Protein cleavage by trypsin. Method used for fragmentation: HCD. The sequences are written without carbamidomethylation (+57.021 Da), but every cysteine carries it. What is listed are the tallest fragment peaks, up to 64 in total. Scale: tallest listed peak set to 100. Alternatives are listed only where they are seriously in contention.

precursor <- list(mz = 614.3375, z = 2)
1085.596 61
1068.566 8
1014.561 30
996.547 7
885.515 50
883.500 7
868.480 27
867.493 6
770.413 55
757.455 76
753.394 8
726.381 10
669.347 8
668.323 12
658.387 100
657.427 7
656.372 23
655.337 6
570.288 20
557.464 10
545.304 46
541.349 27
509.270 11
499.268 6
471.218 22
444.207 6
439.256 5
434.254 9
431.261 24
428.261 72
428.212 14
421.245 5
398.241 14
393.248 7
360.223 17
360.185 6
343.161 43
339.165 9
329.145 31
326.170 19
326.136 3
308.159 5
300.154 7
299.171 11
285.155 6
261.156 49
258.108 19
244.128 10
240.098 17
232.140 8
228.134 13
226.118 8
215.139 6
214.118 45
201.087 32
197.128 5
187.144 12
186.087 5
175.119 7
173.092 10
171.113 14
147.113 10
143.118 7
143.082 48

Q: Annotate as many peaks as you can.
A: b1 143.082 | int(AV-CO) 143.118 | y1 147.113 | int(AV) 171.113 | int(AE-CO) 173.092 | int(NA) 186.087 | int(AE) 201.087 | b2 214.118 | int(QV) 228.134 | int(EQ-H2O) 240.098 | y2-NH3 244.128 | int(EQ) 258.108 | y2 261.156 | int(NAV) 285.155 | int(LNA) 299.171 | int(AEQ) 329.145 | b3 343.161 | y3 360.223 | int(VLNA) 398.241 | int(AEQV) 428.212 | y4 431.261 | b4 471.218 | y9-NH3++ 499.268 | y5 545.304 | b5 570.288 | y6 658.387 | y7 757.455 | y8-NH3 868.480 | y8 885.515 | y9-H2O 996.547 | y9 1014.561 | y10-NH3 1068.566 | y10 1085.596

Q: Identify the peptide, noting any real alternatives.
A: [Carbamyl]-VAEQVLNAVNK, near certain

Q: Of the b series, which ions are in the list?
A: b1, b2, b3, b4 and b5.